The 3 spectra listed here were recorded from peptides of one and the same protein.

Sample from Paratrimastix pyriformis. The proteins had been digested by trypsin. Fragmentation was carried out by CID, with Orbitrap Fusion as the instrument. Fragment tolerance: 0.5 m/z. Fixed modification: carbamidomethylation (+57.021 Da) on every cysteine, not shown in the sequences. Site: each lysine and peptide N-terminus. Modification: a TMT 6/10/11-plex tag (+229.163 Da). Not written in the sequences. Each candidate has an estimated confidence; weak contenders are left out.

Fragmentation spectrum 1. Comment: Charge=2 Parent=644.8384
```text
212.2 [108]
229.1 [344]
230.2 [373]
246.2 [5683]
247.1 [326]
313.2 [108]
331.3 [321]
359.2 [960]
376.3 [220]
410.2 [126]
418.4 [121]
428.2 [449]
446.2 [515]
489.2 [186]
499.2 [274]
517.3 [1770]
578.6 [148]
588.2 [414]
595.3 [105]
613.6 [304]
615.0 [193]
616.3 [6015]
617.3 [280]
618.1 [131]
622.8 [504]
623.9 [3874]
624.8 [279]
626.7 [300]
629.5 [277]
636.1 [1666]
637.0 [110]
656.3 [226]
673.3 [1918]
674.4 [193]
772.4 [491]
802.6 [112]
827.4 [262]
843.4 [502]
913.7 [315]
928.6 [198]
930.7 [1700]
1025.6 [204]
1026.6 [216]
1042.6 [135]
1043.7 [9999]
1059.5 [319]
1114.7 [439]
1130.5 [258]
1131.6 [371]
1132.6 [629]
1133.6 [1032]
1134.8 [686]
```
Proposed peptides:
#1 ESAVPNTDAR (very high)
Assigned peaks:
```text
212.2 [108] (?)
229.1 [344] (y2-17)
230.2 [373] (?)
246.2 [5683] (y2)
247.1 [326] (?)
313.2 [108] (?)
331.3 [321] (a1)
359.2 [960] (b1)
376.3 [220] (?)
410.2 [126] (?)
418.4 [121] (?)
428.2 [449] (b2-18)
446.2 [515] (b2)
489.2 [186] (?)
499.2 [274] (b3-18)
517.3 [1770] (b3)
578.6 [148] (?)
588.2 [414] (?)
595.3 [105] (?)
613.6 [304] (?)
615.0 [193] (?)
616.3 [6015] (b4)
617.3 [280] (b4 iso1)
618.1 [131] (?)
622.8 [504] (?)
623.9 [3874] (?)
624.8 [279] (?)
626.7 [300] (?)
629.5 [277] (?)
636.1 [1666] (p-18^2+)
637.0 [110] (?)
656.3 [226] (y6-17)
673.3 [1918] (y6)
674.4 [193] (y6 iso1)
772.4 [491] (y7)
802.6 [112] (?)
827.4 [262] (b6)
843.4 [502] (y8)
913.7 [315] (?)
928.6 [198] (?)
930.7 [1700] (y9)
1025.6 [204] (b8-18)
1026.6 [216] (b8-17)
1042.6 [135] (?)
1043.7 [9999] (b8)
1059.5 [319] (?)
1114.7 [439] (b9)
1130.5 [258] (?)
1131.6 [371] (?)
1132.6 [629] (?)
1133.6 [1032] (?)
1134.8 [686] (?)
```

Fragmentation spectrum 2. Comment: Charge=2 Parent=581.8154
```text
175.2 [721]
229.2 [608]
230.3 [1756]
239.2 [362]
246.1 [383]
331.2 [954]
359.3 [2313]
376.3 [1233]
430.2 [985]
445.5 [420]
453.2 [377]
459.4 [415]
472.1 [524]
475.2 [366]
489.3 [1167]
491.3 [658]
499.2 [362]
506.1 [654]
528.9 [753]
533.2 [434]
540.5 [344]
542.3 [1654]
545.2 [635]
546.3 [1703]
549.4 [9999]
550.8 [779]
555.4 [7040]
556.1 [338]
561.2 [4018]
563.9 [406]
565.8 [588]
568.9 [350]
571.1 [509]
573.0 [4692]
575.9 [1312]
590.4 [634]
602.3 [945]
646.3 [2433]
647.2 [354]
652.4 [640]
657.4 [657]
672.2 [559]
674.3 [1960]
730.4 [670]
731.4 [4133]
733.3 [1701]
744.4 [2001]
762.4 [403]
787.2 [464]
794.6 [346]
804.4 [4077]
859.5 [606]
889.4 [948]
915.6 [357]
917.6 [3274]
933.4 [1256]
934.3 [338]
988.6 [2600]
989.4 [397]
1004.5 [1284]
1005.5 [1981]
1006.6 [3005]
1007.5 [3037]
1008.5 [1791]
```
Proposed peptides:
#1 EAMLGWAR (very high)
Assigned peaks:
```text
175.2 [721] (y1)
229.2 [608] (y2-17)
230.3 [1756] (?)
239.2 [362] (?)
246.1 [383] (y2)
331.2 [954] (a1)
359.3 [2313] (b1)
376.3 [1233] (?)
430.2 [985] (b2)
445.5 [420] (?)
453.2 [377] (?)
459.4 [415] (?)
472.1 [524] (?)
475.2 [366] (?)
489.3 [1167] (y4)
491.3 [658] (?)
499.2 [362] (?)
506.1 [654] (?)
528.9 [753] (?)
533.2 [434] (a3)
540.5 [344] (?)
542.3 [1654] (?)
545.2 [635] (?)
546.3 [1703] (?)
549.4 [9999] (?)
550.8 [779] (?)
555.4 [7040] (?)
556.1 [338] (?)
561.2 [4018] (b3)
563.9 [406] (?)
565.8 [588] (?)
568.9 [350] (?)
571.1 [509] (?)
573.0 [4692] (p-18^2+)
575.9 [1312] (?)
590.4 [634] (?)
602.3 [945] (y5)
646.3 [2433] (a4)
647.2 [354] (?)
652.4 [640] (?)
657.4 [657] (?)
672.2 [559] (?)
674.3 [1960] (b4)
730.4 [670] (?)
731.4 [4133] (b5)
733.3 [1701] (y6)
744.4 [2001] (?)
762.4 [403] (?)
787.2 [464] (?)
794.6 [346] (?)
804.4 [4077] (y7)
859.5 [606] (?)
889.4 [948] (a6)
915.6 [357] (?)
917.6 [3274] (b6)
933.4 [1256] (?)
934.3 [338] (?)
988.6 [2600] (b7)
989.4 [397] (b7 iso1)
1004.5 [1284] (?)
1005.5 [1981] (?)
1006.6 [3005] (?)
1007.5 [3037] (?)
1008.5 [1791] (?)
```

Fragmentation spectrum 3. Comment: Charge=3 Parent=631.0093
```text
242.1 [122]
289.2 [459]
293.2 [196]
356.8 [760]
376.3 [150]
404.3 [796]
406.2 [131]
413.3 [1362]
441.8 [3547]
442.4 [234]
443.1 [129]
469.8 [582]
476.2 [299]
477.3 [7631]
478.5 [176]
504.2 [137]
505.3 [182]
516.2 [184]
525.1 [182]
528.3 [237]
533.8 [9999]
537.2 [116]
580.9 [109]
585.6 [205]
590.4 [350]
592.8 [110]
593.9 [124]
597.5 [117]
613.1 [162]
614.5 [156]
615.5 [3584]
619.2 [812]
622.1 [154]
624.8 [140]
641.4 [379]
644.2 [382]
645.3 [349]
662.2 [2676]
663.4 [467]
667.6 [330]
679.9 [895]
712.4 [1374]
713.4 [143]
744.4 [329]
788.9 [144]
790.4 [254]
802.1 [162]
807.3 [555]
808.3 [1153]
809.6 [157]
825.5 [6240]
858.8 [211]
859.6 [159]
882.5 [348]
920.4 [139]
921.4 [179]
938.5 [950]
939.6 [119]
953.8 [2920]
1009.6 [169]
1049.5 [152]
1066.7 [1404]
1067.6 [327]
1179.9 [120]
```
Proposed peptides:
#1 LGQLALGALYEEDNR (very high)
Assigned peaks:
```text
242.1 [122] (?)
289.2 [459] (y2)
293.2 [196] (?)
356.8 [760] (?)
376.3 [150] (?)
404.3 [796] (y3)
406.2 [131] (?)
413.3 [1362] (y6^2+ or b6^2+)
441.8 [3547] (b7^2+)
442.4 [234] (?)
443.1 [129] (?)
469.8 [582] (y7^2+)
476.2 [299] (?)
477.3 [7631] (b8^2+)
478.5 [176] (?)
504.2 [137] (?)
505.3 [182] (?)
516.2 [184] (?)
525.1 [182] (?)
528.3 [237] (b3)
533.8 [9999] (y9^2+ or b9^2+)
537.2 [116] (?)
580.9 [109] (?)
585.6 [205] (?)
590.4 [350] (y10^2+)
592.8 [110] (?)
593.9 [124] (?)
597.5 [117] (?)
613.1 [162] (?)
614.5 [156] (?)
615.5 [3584] (b10^2+)
619.2 [812] (?)
622.1 [154] (?)
624.8 [140] (?)
641.4 [379] (b4)
644.2 [382] (y5-18)
645.3 [349] (?)
662.2 [2676] (y5)
663.4 [467] (y5 iso1)
667.6 [330] (?)
679.9 [895] (b11^2+)
712.4 [1374] (b5)
713.4 [143] (b5 iso1)
744.4 [329] (b12^2+)
788.9 [144] (?)
790.4 [254] (?)
802.1 [162] (?)
807.3 [555] (y6-18)
808.3 [1153] (y6-17)
809.6 [157] (?)
825.5 [6240] (y6 or b6)
858.8 [211] (?)
859.6 [159] (?)
882.5 [348] (b7)
920.4 [139] (?)
921.4 [179] (?)
938.5 [950] (y7)
939.6 [119] (y7 iso1)
953.8 [2920] (b8)
1009.6 [169] (?)
1049.5 [152] (?)
1066.7 [1404] (b9)
1067.6 [327] (b9 iso1)
1179.9 [120] (?)
```

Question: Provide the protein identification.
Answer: Uncharacterized protein (PAPYR_3381, A0ABQ8UQP6).

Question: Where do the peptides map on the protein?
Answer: ESAVPNTDAR (555-564), LGQLALGALYEEDNR (789-803), EAMLGWAR (1155-1162).

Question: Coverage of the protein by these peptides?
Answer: Sequence coverage: 33/1272 residues, 3%.